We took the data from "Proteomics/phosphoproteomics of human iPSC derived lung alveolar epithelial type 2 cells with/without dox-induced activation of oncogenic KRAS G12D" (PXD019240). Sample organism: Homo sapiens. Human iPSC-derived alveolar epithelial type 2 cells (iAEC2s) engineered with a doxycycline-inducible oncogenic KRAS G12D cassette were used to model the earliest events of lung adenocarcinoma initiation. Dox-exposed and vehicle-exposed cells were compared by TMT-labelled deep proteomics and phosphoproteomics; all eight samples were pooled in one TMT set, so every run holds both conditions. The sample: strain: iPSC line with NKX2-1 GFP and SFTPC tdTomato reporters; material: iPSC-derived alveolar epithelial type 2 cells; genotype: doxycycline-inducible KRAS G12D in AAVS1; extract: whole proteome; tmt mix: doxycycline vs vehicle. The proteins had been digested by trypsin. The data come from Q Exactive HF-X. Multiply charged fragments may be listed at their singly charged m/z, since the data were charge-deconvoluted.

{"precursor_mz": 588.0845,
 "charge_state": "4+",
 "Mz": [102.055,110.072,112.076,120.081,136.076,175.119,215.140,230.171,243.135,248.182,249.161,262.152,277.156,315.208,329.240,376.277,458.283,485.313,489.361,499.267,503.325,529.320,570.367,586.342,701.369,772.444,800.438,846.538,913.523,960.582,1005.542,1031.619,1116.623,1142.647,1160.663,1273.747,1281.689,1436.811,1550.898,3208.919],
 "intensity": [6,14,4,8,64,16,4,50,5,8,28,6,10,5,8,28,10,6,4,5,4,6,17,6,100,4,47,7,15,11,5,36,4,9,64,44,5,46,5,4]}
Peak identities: y1 +R = 175.119 | y6 = 846.538 | y7 +N = 960.582 | y8 +A = 1031.619 | y9 +E = 1160.663 | y10 +I = 1273.747 | y11 +Y = 1436.811 | b1 +(+229.16)-V = 329.240 | b2 +E = 458.283 | b3 +A = 529.320 | b4 +G = 586.342 | b5 +D = 701.369 | b6 +V = 800.438 | b7 +I = 913.523 | y9-H2O = 1142.647 | a6 = 772.444 | internal-IE-CO = 215.140 | internal-IE = 243.135 | internal-IY-CO = 249.161 | internal-IY = 277.156 | Imm-E = 102.055 | Imm-Y = 136.076 | cleaved tag = 230.171
Interpretation: (+229.16)-VEAGDVIYIEANSGAVK(+229.16)R
Est. probability: 0.99
PTMs: a TMT 6/10/11-plex tag on the N-terminus and a TMT 6/10/11-plex tag on K17
Molecular formula: C98[13C]8H175N25[15N]2O32
Matched intensity: 82%
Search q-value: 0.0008